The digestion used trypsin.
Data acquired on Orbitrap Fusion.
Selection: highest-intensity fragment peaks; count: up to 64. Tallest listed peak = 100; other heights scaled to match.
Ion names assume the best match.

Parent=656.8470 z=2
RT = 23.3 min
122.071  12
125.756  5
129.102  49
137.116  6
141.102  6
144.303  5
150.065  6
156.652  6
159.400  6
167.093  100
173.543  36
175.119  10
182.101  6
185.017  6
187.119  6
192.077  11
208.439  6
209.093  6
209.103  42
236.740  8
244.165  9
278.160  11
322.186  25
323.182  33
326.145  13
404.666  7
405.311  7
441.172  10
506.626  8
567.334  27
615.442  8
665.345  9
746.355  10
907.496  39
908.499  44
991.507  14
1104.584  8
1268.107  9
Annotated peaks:
y1: 175.119
y5: 567.334
y9: 991.507
y10: 1104.584
b2: 209.103
b3: 322.186
b7: 746.355
Leading candidate: AHLAHTDHALAR (prob. 0.90)
PTMs: none | Theoretical neutral mass: 1311.6796 Da | Matched intensity: 21% | Backbone bonds with an ion: 4 of 11 | Precursor neutral mass: 1311.679 Da | Residues whose order the peaks leave open: A1-H2, A4-D7, H8-A11